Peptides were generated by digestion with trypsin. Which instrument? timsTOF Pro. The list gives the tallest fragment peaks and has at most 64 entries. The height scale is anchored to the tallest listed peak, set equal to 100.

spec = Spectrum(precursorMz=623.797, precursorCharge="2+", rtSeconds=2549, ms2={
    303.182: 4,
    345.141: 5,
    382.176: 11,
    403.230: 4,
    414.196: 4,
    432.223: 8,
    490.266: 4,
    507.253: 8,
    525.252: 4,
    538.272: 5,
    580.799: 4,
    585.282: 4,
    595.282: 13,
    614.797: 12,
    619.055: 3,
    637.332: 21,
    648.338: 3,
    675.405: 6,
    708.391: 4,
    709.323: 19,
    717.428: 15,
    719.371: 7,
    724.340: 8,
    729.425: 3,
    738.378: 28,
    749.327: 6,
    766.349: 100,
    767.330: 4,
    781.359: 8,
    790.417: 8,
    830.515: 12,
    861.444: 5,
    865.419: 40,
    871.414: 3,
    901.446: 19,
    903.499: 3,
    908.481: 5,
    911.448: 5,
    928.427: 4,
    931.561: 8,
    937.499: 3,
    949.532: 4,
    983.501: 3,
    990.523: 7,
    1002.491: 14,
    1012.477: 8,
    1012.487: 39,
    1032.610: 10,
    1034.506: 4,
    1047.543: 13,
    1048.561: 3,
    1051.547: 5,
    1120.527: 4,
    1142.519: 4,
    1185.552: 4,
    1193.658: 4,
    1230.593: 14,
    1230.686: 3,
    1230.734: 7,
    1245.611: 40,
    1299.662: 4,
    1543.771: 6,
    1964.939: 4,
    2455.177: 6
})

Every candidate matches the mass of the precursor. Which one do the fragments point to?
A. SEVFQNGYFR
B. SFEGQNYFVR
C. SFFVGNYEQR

Answer: C
The number of matched b and y ions is 0 for A, 1 for B and 9 for C.

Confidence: 0.99
Explained peaks:
y6: 766.349
y7: 865.419
y8: 1012.487
y5: 709.323
y4: 595.282
precursor-H2O++: 614.797
b3: 382.176
y3: 432.223
y6-NH3: 749.327
b5: 538.272
y2: 303.182
y9-NH3: 1142.519